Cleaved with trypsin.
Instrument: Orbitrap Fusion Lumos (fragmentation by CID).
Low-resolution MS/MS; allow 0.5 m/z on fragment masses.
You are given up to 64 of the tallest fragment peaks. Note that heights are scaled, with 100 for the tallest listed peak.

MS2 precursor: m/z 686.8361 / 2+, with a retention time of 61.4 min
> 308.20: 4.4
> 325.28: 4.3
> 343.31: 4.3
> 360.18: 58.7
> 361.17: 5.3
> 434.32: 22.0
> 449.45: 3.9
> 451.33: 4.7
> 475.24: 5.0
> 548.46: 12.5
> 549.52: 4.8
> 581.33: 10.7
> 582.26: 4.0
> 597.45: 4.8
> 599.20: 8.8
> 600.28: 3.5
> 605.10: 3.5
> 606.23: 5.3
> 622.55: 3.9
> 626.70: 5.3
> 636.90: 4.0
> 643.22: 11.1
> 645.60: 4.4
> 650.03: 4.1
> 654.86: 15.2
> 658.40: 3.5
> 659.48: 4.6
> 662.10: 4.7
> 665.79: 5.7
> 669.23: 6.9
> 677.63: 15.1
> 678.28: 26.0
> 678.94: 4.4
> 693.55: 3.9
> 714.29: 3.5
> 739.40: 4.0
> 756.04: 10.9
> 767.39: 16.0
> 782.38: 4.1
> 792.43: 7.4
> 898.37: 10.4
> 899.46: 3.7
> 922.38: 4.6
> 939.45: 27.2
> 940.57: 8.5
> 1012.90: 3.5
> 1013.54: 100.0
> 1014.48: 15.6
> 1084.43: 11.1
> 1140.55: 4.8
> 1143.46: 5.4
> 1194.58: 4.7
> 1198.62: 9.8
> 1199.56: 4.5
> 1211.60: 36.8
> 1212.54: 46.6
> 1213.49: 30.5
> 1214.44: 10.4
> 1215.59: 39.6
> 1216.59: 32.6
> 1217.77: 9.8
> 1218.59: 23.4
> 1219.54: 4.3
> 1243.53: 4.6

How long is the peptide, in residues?
Number of residues: 8.

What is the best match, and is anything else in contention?
* (tmtpro)-EFWMDANR 99%

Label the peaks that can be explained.
343.31  y3-NH3
360.18  y3
361.17  y3 isotope
434.32  b1
475.24  y4
581.33  b2
582.26  b2 isotope
606.23  y5
677.63  p-H2O++
739.40  a3
767.39  b3
792.43  y6
898.37  b4
899.46  b4 isotope
922.38  y7-NH3
939.45  y7
940.57  y7 isotope
1013.54  b5
1014.48  b5 isotope
1084.43  b6
1198.62  b7
1199.56  b7 isotope

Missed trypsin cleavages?
None.